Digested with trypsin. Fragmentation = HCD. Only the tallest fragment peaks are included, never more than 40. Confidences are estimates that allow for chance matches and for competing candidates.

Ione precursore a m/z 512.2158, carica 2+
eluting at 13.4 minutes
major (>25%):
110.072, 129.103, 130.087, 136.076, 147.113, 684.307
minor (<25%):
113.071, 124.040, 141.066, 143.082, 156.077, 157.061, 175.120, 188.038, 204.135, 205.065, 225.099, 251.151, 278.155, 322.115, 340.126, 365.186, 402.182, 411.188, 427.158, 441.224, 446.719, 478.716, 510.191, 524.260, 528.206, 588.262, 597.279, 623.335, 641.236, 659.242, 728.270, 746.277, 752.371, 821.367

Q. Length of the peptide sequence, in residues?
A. A total of 9 residues.

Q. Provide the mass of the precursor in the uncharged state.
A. 1022.417 Da, where the mass equals 2 times (m/z − 1.00728).

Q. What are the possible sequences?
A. SDHSTMSMK [confident]

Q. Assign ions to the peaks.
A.
110.072: imm(H)
129.103: y(1)-H2O
130.087: y(1)-NH3
147.113: y(1)
225.099: int HS
278.155: y(2)
322.115: b(3)-H2O
340.126: b(3)
365.186: y(3)
402.182: y(7)-H2O²⁺
411.188: y(7)²⁺
427.158: b(4)
510.191: b(5)-H2O
528.206: b(5)
597.279: y(5)
641.236: b(6)-H2O
659.242: b(6)
684.307: y(6)
728.270: b(7)-H2O
746.277: b(7)
821.367: y(7)

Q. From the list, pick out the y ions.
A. y1, y2, y3, y5, y6 and y7.

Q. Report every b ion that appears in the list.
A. b3, b4, b5, b6 and b7.

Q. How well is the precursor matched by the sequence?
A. The calculated m/z comes out at 512.2153, for an error of +0.9 ppm.

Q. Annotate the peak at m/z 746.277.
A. For m/z 746.277, the assignment is b(7): the first 7 residues (SDHSTMS), charge 1+.